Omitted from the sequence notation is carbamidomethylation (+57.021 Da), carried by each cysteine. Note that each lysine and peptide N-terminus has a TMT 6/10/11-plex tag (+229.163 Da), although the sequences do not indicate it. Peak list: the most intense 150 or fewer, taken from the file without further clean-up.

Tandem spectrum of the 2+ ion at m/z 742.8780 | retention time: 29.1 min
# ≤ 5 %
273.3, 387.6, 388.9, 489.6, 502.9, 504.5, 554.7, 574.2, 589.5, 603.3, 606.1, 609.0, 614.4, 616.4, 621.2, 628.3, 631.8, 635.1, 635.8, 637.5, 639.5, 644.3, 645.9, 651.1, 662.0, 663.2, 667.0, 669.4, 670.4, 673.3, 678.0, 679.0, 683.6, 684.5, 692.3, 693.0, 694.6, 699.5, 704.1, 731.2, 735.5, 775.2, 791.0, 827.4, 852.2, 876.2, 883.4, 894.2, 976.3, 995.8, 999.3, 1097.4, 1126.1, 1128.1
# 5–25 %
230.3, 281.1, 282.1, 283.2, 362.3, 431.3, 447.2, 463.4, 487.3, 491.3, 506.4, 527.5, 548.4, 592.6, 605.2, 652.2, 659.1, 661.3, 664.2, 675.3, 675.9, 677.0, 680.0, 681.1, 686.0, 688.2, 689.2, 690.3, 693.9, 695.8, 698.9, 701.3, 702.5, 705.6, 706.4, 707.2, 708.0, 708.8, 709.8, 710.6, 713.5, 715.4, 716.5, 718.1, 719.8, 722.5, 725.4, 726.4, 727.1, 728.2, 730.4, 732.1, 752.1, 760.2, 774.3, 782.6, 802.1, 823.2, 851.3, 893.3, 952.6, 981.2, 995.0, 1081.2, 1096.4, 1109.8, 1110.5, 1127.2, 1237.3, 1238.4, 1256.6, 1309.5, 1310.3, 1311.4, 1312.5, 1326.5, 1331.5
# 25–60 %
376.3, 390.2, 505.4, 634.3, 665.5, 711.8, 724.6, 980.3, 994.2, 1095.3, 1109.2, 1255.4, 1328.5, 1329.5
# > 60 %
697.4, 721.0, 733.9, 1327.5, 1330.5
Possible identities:
1) CTTCVEEK [99%]
Modified residues: only the fixed ones; Formula: C55[13C]8H107N13[15N]2O21S2; Calculated mass: 1483.7416 Da; Precursor mass error: -0.1 ppm; Backbone bonds with an ion: 7 of 7; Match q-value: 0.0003; Organism: Homo sapiens; Measured neutral mass: 1483.741 Da
Labelled peaks: y(1)+ 376.3; b(1)+ 390.2; y(5)++ 447.2; b(2)+ 491.3; y(2)+ 505.4; y(2)+ iso1 506.4; b(3)-H2O+ 574.2; y(3)+ 634.3; y(4)-H2O+ 715.4; parent-H2O++ 733.9; b(4)+ 752.1; b(5)+ 851.3; b(5)+ iso1 852.2; y(5)+ 893.3; y(5)+ iso1 894.2; y(6)-H2O+ 976.3; b(6)+ 980.3; b(6)+ iso1 981.2; y(6)+ 994.2; y(7)+ 1095.3; y(7)+ iso1 1096.4; b(7)+ 1109.2

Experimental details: Biological source: Homo sapiens. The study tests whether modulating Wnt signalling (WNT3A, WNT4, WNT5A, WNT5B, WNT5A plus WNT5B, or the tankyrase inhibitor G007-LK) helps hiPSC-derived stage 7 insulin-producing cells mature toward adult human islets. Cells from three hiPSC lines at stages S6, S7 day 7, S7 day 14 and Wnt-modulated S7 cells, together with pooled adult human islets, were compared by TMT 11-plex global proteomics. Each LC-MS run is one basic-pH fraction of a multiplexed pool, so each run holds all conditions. Sample details: run type: fraction series; material: hiPSC-derived pancreatic endocrine cells and adult pancreatic islets (mixed in TMT pool); extract: basic pH reversed-phase peptide fraction. Cleaved with trypsin. Mass spectrometer Orbitrap Fusion, fragmentation CID. MS2 resolution: low (0.5 m/z tolerance).